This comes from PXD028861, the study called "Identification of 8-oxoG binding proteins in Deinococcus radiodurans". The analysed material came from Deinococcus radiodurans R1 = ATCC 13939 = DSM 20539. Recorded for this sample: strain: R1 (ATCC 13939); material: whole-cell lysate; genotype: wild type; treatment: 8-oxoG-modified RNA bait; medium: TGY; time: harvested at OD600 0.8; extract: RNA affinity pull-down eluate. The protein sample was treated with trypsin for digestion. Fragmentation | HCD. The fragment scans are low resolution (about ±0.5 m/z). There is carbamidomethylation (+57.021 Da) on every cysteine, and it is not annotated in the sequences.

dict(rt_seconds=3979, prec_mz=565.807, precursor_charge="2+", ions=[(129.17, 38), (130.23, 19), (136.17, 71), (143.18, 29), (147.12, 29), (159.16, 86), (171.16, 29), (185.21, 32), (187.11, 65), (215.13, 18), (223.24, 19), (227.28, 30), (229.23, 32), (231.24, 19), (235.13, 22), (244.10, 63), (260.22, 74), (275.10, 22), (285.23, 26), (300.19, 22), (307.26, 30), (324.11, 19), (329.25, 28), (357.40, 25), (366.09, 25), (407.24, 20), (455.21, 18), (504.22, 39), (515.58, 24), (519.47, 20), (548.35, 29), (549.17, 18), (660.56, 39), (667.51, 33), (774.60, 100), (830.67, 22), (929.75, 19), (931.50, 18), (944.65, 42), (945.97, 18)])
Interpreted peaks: 147.12: y1 +K, 260.22: y2 +L, 660.56: y6, 774.60: y7 +N, 944.65: y9 +GI, 187.11: b2 +DA, 244.10: b3 +G, 129.17: y1-H2O, 159.16: a2, 329.25: a4, 357.40: b4 or y3-H2O
Putative IDs:
  DAGINTIADLK	99%
PTMs: none
Molecular formula: C48H83N13O18
Monoisotopic mass: 1129.5979 Da
Intensity explained: 44%
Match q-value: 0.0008
Source protein: Immunogenic protein (DR_1649, Q9RTV5)
Location: 124-134
Protein's organism: Deinococcus radiodurans
Precursor neutral mass: 1129.599 Da
Order taken from the database: D1-A2, T6-D9